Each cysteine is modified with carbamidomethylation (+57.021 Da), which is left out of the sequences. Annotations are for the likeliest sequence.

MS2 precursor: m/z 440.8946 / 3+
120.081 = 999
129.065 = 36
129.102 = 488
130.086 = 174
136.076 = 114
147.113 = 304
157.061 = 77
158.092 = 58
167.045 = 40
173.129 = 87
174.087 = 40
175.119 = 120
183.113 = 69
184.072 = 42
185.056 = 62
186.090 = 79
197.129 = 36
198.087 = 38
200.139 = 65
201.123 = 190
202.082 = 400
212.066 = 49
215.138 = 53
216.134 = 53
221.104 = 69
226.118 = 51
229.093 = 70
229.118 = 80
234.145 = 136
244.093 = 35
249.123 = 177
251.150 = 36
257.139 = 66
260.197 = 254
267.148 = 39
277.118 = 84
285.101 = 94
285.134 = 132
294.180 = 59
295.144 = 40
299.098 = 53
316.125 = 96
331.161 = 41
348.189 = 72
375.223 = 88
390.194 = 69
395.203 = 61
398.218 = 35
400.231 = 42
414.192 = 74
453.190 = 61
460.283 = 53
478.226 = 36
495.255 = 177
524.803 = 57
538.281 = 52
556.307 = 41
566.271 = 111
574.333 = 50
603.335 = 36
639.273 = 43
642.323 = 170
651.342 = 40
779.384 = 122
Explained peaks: {"120.081": "imm(F)", "129.102": "y1-H2O", "130.086": "y1-NH3", "147.113": "y1", "173.129": "a2", "183.113": "b2-H2O", "201.123": "b2", "216.134": "y2-H2O", "234.145": "y2", "316.125": "int(SNN)", "331.161": "y3-NH3", "348.189": "y3", "390.194": "y6++", "398.218": "int(IHF)", "478.226": "y4-NH3", "495.255": "y4", "642.323": "y5", "779.384": "y6"}
Best candidate: ISNNIHFFNSK
Estimated confidence: 0.99
Mods: none; Molecular formula: C60H89N17O17; Mass error: -0.2 ppm; Backbone bonds with an ion: 7 of 10; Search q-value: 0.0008; Neutral mass: 1319.662 Da; Order taken from the database: I1-S2, N3-I5

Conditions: The sample originates from Treponema denticola ATCC 35405. Conditions of this sample: strain: ATCC 35405. Proteins were cut into peptides with trypsin. MS instrument: Q Exactive.